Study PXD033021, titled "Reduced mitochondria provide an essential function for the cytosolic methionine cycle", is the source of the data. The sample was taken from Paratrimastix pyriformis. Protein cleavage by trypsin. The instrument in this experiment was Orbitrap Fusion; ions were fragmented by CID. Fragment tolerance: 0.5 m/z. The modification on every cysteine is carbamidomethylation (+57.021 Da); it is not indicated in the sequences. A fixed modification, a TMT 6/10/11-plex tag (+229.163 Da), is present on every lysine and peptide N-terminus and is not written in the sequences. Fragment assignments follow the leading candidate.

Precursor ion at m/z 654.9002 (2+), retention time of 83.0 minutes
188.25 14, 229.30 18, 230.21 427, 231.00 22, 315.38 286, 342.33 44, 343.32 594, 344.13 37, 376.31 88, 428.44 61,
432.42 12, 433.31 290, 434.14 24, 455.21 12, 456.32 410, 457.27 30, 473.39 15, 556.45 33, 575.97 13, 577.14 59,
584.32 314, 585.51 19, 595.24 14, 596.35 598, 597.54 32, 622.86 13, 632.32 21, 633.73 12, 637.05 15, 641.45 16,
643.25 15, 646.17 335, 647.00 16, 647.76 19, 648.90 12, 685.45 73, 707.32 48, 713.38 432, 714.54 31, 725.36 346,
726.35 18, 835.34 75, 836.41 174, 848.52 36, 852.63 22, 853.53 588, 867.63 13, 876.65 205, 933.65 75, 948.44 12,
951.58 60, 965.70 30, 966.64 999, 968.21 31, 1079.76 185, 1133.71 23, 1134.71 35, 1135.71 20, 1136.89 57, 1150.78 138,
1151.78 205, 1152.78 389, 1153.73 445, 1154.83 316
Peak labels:
966.64	y6
596.35	y3
343.32	b1
853.53	y5
713.38	b4
456.32	b2
725.36	y4
646.17	precursor-H2O++
584.32	b3
433.31	y2
315.38	a1
876.65	b5
836.41	y5-NH3
376.31	y1
835.34	y5-H2O
933.65	b6
685.45	a4
428.44	a2
707.32	y4-H2O
848.52	a5
556.45	a3
597.54	y3 isotope
714.54	b4 isotope
457.27	b2 isotope
434.14	y2 isotope
585.51	b3 isotope
726.35	y4 isotope
Call: IIQEYGK
Conf.: 99%
Modifications: only the fixed ones
Chemical formula: C55[13C]8H103N11[15N]2O16
Theoretical neutral mass: 1307.7855 Da
Intensity explained: 69%
Bonds covered: 6 of 6
Observed mass: 1307.786 Da
Order not shown by the fragments: none